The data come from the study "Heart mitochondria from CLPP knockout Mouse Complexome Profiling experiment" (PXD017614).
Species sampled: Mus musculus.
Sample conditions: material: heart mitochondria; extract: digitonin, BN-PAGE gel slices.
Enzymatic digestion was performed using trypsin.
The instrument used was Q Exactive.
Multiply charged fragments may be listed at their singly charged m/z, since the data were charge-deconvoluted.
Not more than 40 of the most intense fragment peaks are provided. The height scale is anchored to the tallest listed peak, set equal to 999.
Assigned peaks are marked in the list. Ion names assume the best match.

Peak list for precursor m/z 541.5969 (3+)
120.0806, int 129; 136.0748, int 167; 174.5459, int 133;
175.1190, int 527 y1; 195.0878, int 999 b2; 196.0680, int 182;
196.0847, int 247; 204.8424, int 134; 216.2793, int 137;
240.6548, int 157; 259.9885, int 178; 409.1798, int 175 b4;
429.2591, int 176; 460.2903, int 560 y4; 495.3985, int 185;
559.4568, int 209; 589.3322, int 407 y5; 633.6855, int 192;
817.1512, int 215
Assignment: GHVDPGENDLETALR - good, 90%
Mods: none
Formula: C67H107N21O26
Calculated monoisotopic mass: 1621.7696 Da
Precursor mass error: -0.5 ppm
Bond coverage: 5 of 14
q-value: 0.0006
From protein: Bis(5'-nucleosyl)-tetraphosphatase [asymmetrical] (Nudt2, P56380)
Organism: Mus musculus
Measured neutral mass: 1621.769 Da